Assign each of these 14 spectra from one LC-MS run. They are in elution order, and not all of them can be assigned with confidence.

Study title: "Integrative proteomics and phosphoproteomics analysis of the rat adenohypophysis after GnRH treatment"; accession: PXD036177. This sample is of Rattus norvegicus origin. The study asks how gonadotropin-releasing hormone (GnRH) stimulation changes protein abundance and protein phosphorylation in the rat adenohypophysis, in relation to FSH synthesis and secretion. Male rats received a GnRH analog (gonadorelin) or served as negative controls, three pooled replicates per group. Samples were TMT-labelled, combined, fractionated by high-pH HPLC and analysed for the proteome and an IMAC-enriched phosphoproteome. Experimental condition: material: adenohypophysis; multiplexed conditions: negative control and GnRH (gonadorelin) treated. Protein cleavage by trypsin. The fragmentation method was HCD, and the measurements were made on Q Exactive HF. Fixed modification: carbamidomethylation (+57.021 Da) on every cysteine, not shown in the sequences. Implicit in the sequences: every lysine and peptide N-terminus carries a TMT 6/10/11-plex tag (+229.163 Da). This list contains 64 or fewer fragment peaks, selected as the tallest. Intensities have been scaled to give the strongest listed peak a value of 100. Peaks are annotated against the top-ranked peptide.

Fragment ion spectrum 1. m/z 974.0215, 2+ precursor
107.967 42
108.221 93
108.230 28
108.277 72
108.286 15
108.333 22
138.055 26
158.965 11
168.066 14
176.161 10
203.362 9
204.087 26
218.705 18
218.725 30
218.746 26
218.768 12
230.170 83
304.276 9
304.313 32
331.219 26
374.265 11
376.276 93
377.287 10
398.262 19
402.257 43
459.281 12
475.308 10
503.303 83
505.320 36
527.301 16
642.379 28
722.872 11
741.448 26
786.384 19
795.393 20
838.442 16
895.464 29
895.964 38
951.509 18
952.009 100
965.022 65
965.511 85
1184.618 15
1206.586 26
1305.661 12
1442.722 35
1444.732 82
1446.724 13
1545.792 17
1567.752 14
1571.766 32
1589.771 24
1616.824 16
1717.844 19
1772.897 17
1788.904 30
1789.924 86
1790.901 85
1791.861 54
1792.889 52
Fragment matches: 376.28 (y1) | 965.51 (parent-17^2) | 230.17 (whole tag) | 503.30 (b3) | 1444.73 (y10) | 965.02 (parent-18^2) | 402.26 (b2) | 505.32 (y2) | 1442.72 (b11) | 1571.77 (b12) | 642.38 (y3) | 1206.59 (b9) | 331.22 (b1) | 741.45 (y4) | 786.38 (b12^2) | 1545.79 (y11) | 1616.82 (y12) | 1305.66 (b10) | 722.87 (y10^2) | 374.27 (a2) | 475.31 (a3)
Match: TATPQQAQEVHEK + a sodium ion in place of a proton (+21.982 Da) (site open) - highly likely, 90%
Observed mass: 1946.028 Da

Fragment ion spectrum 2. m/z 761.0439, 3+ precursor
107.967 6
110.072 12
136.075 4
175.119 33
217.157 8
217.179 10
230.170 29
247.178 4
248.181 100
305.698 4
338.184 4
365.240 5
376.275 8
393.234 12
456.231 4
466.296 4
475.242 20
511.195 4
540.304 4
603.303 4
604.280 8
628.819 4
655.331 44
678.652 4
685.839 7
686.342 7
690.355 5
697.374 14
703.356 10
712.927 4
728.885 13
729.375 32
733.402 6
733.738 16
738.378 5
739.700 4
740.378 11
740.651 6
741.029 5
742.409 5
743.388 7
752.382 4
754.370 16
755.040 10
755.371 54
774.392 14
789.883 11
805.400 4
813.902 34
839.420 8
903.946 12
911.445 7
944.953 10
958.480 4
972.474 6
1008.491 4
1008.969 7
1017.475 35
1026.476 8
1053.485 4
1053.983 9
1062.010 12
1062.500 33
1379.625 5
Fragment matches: 755.37 (parent-17^3) | 175.12 (y1) | 230.17 (whole tag) | 475.24 (y3) | 903.95 (b14^2) | 110.07 (immonium H) | 789.88 (b12^2) | 703.36 (y5) | 755.04 (parent-18^3) | 972.47 (b15^2) | 338.18 (y2) | 136.08 (immonium Y)
Match: TFGHNTMDAVPRIDHYR with a sodium ion in place of a proton (+21.982 Da); the site is not settled - about even, 40%
Observed mass: 2280.110 Da

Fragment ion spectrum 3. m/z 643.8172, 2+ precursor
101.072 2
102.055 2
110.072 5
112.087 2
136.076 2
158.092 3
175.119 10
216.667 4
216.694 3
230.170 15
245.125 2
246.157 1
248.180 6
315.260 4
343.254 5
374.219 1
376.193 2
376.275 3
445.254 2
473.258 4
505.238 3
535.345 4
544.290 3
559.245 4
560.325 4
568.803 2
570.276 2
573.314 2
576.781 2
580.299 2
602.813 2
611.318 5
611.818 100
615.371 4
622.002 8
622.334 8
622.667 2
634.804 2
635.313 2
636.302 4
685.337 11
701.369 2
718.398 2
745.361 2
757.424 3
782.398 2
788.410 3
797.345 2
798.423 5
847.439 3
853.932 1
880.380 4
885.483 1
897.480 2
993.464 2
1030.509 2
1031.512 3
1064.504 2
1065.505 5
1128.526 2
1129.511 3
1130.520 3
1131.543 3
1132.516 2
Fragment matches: 611.82 (parent-64^2) | 230.17 (whole tag) | 175.12 (y1) | 343.25 (b1) | 315.26 (a1) | 880.38 (y7-64) | 505.24 (y4) | 158.09 (y1-17) | 847.44 (b5-64) | 376.19 (y3) | 718.40 (b4-64) | 112.09 (immonium R-17) | 245.13 (y2-17) | 797.35 (y6) | 782.40 (b4) | 136.08 (immonium Y) | 102.06 (immonium E)
Match: LM(ox)YEENSR - more likely than not, 80%
Observed mass: 1285.620 Da

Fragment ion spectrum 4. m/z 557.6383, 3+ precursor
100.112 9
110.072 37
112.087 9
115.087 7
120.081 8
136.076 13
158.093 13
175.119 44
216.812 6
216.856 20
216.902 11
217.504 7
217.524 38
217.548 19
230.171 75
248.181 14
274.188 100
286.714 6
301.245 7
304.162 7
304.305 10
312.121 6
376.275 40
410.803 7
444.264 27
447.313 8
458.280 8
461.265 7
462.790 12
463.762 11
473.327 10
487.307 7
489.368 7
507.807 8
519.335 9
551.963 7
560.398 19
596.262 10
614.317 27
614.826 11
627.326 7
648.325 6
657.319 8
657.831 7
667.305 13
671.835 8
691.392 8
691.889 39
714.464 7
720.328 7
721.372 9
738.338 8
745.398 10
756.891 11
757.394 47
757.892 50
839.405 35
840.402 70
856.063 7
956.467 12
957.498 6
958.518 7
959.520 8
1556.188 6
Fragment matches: 230.17 (whole tag) | 376.28 (y1) | 444.26 (b2) | 614.32 (y9^2) | 560.40 (y3) | 463.76 (y6^2) | 745.40 (b5) | 447.31 (y2) | 671.84 (y10^2) | 487.31 (a3) | 301.25 (a1) | 551.96 (parent-17^3)
Match: VDATEQTDLAK, carrying a sodium ion in place of a proton (+21.982 Da) at an undetermined site - highly likely, 90%
Observed mass: 1669.893 Da

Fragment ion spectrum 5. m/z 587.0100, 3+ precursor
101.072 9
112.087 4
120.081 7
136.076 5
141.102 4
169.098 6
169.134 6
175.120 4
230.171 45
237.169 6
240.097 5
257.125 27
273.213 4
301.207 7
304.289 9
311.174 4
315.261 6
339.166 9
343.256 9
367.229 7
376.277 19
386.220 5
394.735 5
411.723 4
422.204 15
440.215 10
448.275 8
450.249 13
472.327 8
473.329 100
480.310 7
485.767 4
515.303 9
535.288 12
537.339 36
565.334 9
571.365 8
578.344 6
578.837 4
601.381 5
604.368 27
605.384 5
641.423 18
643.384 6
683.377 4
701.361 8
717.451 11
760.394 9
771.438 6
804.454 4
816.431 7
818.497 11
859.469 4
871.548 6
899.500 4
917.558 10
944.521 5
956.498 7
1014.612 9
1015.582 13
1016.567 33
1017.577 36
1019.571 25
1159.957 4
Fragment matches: 473.33 (y2) | 230.17 (whole tag) | 376.28 (y1) | 641.42 (y4) | 450.25 (b5^2) | 101.07 (immonium Q) | 120.08 (immonium F) | 367.23 (b1) | 480.31 (b2) | 643.38 (b3) | 771.44 (b4) | 237.17 (y2^2) | 136.08 (immonium Y) | 386.22 (b4^2) | 899.50 (b5) | 485.77 (b6^2)
Match: HLYQQAFPAPK picked at isotope +1 - almost certain, 99%
PTMs: only the fixed ones
Chemical formula: C78[13C]8H130N18[15N]2O19
Monoisotopic mass: 1757.0030 Da
Intensity explained: 35%
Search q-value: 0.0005
Observed mass: 1758.008 Da (M+1 peak)
Residues the ladder does not order: P8-A9

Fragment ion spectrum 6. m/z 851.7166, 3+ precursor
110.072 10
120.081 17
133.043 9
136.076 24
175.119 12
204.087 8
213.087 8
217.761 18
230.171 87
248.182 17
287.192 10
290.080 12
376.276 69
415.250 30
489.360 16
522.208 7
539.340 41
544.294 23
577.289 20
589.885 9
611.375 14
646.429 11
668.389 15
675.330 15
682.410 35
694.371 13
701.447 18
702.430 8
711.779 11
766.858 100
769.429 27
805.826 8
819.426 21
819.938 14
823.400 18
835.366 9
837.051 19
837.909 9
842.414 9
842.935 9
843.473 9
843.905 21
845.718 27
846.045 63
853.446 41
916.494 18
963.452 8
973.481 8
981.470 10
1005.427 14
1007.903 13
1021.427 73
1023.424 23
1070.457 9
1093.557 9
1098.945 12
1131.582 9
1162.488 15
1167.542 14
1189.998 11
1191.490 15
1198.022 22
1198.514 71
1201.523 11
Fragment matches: 766.86 (y10^2) | 230.17 (whole tag) | 1021.43 (b7) | 376.28 (y1) | 846.05 (parent-17^3) | 539.34 (y2) | 415.25 (b2) | 845.72 (parent-18^3) | 769.43 (y4) | 136.08 (immonium Y) | 544.29 (b3) | 916.49 (y5) | 120.08 (immonium F) | 668.39 (y3) | 675.33 (b4) | 1005.43 (y14^2) | 287.19 (b1) | 133.04 (immonium C(cam)) | 835.37 (b5) | 1131.58 (y7)
Match: GQEMCADYSENTFTEYK and a sodium ion in place of a proton (+21.982 Da), position not fixed by the fragments - highly likely, 90%
Observed mass: 2552.128 Da

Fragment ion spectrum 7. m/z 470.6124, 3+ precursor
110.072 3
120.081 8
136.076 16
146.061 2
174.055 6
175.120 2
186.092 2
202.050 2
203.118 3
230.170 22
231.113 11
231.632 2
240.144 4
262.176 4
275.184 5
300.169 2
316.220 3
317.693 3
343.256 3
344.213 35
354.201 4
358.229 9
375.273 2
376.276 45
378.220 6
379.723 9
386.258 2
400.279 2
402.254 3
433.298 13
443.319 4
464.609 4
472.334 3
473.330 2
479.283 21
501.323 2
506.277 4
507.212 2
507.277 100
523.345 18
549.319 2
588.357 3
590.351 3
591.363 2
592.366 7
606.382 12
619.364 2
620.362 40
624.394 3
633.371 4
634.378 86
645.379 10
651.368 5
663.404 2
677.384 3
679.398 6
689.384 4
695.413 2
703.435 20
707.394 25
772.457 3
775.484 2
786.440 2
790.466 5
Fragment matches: 507.28 (b2) | 376.28 (y1) | 620.36 (b3) | 344.21 (b1) | 707.39 (b4) | 230.17 (whole tag) | 479.28 (a2) | 703.44 (y4) | 523.35 (y2) | 136.08 (immonium Y) | 606.38 (y3) | 231.11 (internal-T(-h2o)F) | 120.08 (immonium F) | 592.37 (a3) | 679.40 (a4) | 790.47 (y5) | 464.61 (parent-18^3) | 689.38 (b4-18) | 262.18 (y2^2) | 772.46 (y5-18) | 203.12 (internal-T(-h2o)F-28) | 316.22 (a1) | 786.44 (b5-18)
Match: NYLSPT(-h2o)FK - highly likely, 85%
PTMs: dehydration on T6
Chemical formula: C62[13C]8H106N12[15N]2O16
Monoisotopic mass: 1408.8120 Da
Intensity explained: 64%
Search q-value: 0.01
Observed mass: 1408.815 Da
Residues the ladder does not order: none

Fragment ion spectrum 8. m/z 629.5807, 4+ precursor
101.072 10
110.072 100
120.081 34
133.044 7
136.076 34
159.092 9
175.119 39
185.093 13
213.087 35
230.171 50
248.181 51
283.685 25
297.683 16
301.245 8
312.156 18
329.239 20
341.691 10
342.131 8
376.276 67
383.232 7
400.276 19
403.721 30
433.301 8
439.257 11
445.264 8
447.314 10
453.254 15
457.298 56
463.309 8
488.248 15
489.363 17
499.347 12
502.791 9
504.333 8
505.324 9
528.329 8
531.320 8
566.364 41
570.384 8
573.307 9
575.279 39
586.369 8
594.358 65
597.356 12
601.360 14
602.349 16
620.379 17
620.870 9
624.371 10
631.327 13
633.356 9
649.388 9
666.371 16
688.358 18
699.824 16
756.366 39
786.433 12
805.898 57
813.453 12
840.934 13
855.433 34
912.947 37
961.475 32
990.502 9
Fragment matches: nothing assigned
Match: not identified
Observed mass: 2514.294 Da

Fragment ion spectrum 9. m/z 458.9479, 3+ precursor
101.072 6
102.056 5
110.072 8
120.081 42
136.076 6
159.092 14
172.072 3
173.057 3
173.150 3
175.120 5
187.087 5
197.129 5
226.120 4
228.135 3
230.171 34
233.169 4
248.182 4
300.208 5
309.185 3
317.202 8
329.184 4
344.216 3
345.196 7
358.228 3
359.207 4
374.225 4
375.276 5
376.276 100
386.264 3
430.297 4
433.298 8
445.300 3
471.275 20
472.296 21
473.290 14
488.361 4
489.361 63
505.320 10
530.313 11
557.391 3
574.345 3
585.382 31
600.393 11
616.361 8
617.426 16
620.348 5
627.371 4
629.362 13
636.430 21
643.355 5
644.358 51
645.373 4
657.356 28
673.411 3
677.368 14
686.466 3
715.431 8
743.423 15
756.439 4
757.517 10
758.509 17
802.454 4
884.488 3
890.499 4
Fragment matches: 376.28 (y1) | 489.36 (y2) | 230.17 (whole tag) | 657.36 (b4) | 471.28 (b3) | 617.43 (y3) | 159.09 (immonium W) | 629.36 (a4) | 600.39 (y3-17) | 317.20 (b1) | 101.07 (immonium Q) | 756.44 (b5) | 386.26 (a2) | 884.49 (b6)
Match: SPGWVQIK picked at isotope +2 - more likely than not, 80%; SPGWVQ(deam)IK picked at isotope +1 - less likely, 5%
Either deamidation, or the instrument picked a heavier isotope.
Observed mass: 1373.822 Da (M+2 peak)

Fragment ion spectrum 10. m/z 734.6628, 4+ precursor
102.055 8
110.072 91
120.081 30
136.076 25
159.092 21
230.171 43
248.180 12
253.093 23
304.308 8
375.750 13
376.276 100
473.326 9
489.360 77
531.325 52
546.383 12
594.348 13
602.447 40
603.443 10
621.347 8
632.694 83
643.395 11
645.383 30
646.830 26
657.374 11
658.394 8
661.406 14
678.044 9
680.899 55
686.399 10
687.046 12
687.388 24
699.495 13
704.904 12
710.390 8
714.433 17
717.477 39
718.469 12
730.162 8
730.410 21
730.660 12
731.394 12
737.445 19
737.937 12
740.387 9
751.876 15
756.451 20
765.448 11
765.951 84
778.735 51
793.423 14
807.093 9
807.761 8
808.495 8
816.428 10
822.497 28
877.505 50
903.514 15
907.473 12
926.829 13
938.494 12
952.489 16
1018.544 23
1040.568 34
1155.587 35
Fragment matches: 376.28 (y1) | 110.07 (immonium H) | 765.95 (b10^2) | 632.69 (b13^3) | 489.36 (y2) | 680.90 (b8^2) | 531.33 (b5^2) | 778.74 (b16^3) | 877.51 (y5) | 230.17 (whole tag) | 602.45 (y3) | 717.48 (y4) | 1155.59 (y7) | 1040.57 (y6) | 645.38 (b7^2) | 822.50 (b11^2) | 646.83 (y8^2) | 136.08 (immonium Y) | 253.09 (internal-HD) | 730.41 (parent-17^4) | 737.45 (b9^2) | 594.35 (b12^3) | 375.75 (b2^2) | 730.66 (parent-17^4 iso1) | 687.05 (b14^3) | 816.43 (b17^3) | 740.39 (b15^3) | 730.16 (parent-18^4) | 102.06 (immonium E)
Match: YKPVDVEALGLHDYCDIIK - almost certain, 99%
PTMs: only the fixed ones
Chemical formula: C126[13C]12H218N27[15N]3O37S
Monoisotopic mass: 2934.6134 Da
Intensity explained: 70%
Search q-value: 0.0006
Observed mass: 2934.622 Da
Residues the ladder does not order: Y1-K2, P3-D5, V6-E7

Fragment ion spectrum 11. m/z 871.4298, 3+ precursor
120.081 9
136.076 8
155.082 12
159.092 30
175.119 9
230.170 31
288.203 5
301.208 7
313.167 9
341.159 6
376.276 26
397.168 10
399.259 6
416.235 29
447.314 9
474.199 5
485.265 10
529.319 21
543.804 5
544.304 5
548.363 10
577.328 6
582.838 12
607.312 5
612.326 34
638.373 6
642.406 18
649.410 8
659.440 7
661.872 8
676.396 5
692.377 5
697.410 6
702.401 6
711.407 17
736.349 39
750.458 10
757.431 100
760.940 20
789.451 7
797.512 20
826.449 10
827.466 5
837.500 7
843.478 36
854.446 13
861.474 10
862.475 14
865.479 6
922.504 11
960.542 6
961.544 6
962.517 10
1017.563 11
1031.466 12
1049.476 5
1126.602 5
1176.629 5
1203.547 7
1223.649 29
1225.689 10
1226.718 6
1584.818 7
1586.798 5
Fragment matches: 736.35 (b4) | 612.33 (y10^2) | 230.17 (whole tag) | 159.09 (immonium W) | 1223.65 (y10) | 376.28 (y1) | 1031.47 (b7-18) | 922.50 (y7) | 397.17 (b1) | 548.36 (y3) | 750.46 (y5) | 447.31 (y2) | 120.08 (immonium F) | 649.41 (y4) | 1203.55 (b9) | 638.37 (b4-98) | 865.48 (y6) | 341.16 (internal-PGW) | 474.20 (internal-PGFGD) | 1049.48 (b7) | 607.31 (b3) | 1126.60 (y9)
Match: S(ph)PLEPESPGWPGFGDTTTAK - almost certain, 98%
PTMs: phosphorylation on S1
Chemical formula: C109[13C]8H177N24[15N]2O39P
Monoisotopic mass: 2611.2613 Da
Intensity explained: 37%
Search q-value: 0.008
Observed mass: 2611.268 Da
Residues the ladder does not order: P2-L3, P5-S7, P8-G9, G12-F13

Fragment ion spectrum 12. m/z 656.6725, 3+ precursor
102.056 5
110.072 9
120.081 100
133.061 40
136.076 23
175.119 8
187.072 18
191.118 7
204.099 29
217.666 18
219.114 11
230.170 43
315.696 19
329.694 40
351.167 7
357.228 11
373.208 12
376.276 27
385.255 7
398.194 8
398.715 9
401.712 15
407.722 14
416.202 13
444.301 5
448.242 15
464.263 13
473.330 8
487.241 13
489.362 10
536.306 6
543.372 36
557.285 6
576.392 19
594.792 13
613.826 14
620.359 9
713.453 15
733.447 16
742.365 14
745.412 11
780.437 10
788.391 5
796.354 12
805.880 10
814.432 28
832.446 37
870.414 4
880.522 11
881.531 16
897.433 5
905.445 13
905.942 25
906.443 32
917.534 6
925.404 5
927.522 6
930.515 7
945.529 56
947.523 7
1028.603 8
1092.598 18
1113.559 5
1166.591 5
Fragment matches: 230.17 (whole tag) | 376.28 (y1) | 136.08 (immonium Y) | 613.83 (y8^2) | 742.37 (b4) | 780.44 (y4) | 536.31 (y2) | 557.29 (y7^2) | 1113.56 (y7) | 788.39 (y11^2) | 102.06 (immonium E)
Match: YGYEIPVDMLCK and a sodium ion in place of a proton (+21.982 Da), position not fixed by the fragments - about even, 40%
Observed mass: 1966.996 Da

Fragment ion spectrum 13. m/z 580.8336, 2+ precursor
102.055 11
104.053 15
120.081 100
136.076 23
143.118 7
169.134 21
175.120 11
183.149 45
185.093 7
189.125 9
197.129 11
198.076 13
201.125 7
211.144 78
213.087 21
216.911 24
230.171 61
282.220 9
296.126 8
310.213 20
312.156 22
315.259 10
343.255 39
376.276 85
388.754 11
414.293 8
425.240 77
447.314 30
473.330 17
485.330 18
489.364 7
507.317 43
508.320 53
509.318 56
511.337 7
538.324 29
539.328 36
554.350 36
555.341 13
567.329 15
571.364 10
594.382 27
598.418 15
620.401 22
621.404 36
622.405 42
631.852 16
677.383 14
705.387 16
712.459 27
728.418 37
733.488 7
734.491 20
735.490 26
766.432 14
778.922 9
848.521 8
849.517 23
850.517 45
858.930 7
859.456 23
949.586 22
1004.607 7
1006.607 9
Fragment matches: 230.17 (whole tag) | 728.42 (b4) | 859.46 (b5) | 104.05 (immonium M) | 102.06 (immonium E) | 189.13 (y2)
Match: QLQEMLGL - less likely, 10%; QIQEMLGL - less likely, 10%
Leucine and isoleucine cannot be told apart here.
Observed mass: 1159.653 Da

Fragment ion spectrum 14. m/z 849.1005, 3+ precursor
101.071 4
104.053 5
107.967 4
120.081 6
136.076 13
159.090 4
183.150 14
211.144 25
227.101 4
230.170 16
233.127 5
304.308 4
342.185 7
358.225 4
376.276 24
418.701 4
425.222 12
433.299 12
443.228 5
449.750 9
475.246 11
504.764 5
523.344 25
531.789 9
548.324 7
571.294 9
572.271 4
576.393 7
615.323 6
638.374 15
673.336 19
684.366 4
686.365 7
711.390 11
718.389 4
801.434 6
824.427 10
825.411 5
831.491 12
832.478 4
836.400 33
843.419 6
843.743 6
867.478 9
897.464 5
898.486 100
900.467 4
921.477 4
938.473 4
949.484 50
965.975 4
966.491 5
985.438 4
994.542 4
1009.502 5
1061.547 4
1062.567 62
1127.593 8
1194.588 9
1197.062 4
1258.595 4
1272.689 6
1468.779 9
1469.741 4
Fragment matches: nothing assigned
Match: not identified
Observed mass: 2544.280 Da